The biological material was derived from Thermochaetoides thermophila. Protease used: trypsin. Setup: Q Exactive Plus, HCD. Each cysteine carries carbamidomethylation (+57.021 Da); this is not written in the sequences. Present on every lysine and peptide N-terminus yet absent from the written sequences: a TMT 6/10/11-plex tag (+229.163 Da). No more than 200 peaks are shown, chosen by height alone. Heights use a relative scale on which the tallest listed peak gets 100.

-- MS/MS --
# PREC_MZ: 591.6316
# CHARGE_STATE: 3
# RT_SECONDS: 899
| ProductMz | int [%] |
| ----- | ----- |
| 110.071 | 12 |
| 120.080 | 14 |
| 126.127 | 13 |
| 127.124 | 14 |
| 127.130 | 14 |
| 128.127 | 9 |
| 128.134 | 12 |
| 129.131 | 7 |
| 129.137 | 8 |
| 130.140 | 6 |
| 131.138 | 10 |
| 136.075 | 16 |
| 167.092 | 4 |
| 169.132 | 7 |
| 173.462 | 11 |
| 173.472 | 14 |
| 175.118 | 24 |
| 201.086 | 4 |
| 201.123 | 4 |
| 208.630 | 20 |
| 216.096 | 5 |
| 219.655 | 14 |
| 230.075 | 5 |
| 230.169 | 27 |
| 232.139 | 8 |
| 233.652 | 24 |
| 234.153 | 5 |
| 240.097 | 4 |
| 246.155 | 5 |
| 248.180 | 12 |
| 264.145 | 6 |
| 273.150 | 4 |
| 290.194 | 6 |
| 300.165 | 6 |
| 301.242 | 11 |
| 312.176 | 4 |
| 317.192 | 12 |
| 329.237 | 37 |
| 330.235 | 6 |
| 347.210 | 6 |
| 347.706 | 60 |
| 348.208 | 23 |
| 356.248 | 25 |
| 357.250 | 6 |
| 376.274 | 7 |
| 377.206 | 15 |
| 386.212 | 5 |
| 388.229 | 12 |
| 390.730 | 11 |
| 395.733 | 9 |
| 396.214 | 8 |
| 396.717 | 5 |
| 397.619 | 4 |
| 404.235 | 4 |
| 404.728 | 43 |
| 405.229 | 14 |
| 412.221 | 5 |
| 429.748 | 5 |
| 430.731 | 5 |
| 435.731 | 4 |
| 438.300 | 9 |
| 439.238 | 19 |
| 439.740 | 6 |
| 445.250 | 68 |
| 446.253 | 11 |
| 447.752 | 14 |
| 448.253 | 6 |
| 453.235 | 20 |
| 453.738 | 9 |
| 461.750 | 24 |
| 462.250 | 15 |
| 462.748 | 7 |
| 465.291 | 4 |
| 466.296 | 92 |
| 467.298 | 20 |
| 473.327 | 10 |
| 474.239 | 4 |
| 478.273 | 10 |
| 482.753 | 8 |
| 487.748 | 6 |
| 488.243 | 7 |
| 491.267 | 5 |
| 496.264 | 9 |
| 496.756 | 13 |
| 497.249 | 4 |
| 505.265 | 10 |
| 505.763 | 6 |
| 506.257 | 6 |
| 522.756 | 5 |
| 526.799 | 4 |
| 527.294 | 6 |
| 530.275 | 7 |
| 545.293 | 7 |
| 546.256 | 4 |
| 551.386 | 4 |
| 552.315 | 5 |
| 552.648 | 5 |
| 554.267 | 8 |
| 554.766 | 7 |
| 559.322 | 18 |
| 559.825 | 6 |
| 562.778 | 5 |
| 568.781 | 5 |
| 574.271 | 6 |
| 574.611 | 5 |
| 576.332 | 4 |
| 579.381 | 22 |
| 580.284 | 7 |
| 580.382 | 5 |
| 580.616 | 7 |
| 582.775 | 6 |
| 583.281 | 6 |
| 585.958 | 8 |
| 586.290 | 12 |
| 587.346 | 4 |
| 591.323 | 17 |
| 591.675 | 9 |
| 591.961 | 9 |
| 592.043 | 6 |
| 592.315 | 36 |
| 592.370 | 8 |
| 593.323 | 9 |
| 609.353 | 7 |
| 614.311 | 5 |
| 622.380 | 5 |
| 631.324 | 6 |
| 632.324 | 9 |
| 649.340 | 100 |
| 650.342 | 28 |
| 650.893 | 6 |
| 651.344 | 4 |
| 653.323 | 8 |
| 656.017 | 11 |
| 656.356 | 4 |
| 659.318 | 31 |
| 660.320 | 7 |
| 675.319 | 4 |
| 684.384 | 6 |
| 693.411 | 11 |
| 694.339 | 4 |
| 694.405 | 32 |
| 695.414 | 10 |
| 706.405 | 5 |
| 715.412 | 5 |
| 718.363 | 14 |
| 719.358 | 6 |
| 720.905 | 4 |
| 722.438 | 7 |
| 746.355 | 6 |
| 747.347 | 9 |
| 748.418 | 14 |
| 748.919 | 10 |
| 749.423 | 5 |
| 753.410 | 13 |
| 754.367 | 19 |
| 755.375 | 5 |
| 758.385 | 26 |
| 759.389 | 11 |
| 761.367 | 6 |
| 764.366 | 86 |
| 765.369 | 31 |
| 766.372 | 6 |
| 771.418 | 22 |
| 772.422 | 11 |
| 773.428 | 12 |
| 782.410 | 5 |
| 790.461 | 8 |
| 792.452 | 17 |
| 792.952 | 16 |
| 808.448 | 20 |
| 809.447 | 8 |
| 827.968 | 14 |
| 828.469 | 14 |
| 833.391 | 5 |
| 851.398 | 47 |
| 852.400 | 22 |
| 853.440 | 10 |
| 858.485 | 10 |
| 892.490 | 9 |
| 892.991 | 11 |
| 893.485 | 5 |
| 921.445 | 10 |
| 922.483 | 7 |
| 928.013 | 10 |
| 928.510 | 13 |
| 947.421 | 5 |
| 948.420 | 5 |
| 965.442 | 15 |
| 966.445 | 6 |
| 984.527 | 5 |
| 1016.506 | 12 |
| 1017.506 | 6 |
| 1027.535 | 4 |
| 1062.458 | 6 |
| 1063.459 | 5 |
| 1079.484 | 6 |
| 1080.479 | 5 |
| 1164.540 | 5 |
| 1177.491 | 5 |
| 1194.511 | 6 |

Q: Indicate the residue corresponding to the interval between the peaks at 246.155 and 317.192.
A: Observed 71.037, residue mass 71.037, matched to alanine (A).

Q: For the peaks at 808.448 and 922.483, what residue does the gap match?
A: Between the peaks lies a gap of 114.035, matching asparagine (N), for which the residue mass is 114.043.

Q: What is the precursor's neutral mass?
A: By the relation M = (m/z − 1.00728) × 3, M is 1771.873 Da.

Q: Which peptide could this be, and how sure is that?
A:
* VHLDNNSN[+0.9840]GFGAAAR	99%

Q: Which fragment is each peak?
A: H immonium 110.071; F immonium 120.080; reporter ion 126.127; reporter ion 127.124; reporter ion 127.130; reporter ion 128.127; reporter ion 128.134; reporter ion 129.131; reporter ion 129.137; reporter ion 130.140; reporter ion 131.138; y1 175.118; internal-DN 230.075; tag ion 230.169; b2(2+) 233.652; b2(2+) iso1 234.153; y2 246.155; b3(2+) 290.194; y3-17 300.165; a1 301.242; y3 317.192; b1 329.237; b4(2+) 347.706; b4(2+) iso1 348.208; y4 388.229; b5-17(2+) 396.214; b5-17(2+) iso1 396.717; b5(2+) 404.728; b5(2+) iso1 405.229; a2 438.300; y5 445.250; y5 iso1 446.253; b6-17(2+) 453.235; b6-17(2+) iso1 453.738; b6(2+) 461.750; b6(2+) iso1 462.250; b6(2+) iso2 462.748; b2 466.296; b2 iso1 467.298; b7-18(2+) 496.264; b7-17(2+) 496.756; b7(2+) 505.265; b7(2+) iso1 505.763; a3 551.386; b8-17(2+) 554.267; b8-17(2+) iso1 554.766; b8(2+) 562.778; b3 579.381; b3 iso1 580.382; b9-17(2+) 582.775; b9-17(2+) iso1 583.281; prec-17(3+) 585.958; prec-17(3+) iso1 586.290; y7 649.340; y7 iso1 650.342; y7 iso2 651.344; b4 694.405; b4 iso1 695.414; y8 764.366; y8 iso1 765.369; y8 iso2 766.372; b5 808.448; b5 iso1 809.447; y9-18 833.391; y9 851.398; y9 iso1 852.400; b6 922.483; y10-18 947.421; y10-17 948.420; y10 965.442; y10 iso1 966.445; y11-17 1062.458; y11-17 iso1 1063.459; y11 1079.484; y11 iso1 1080.479; b9-17 1164.540; y12-17 1177.491; y12 1194.511

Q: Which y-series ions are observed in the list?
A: y1, y2, y3, y4, y5, y7, y8, y9, y10, y11 and y12.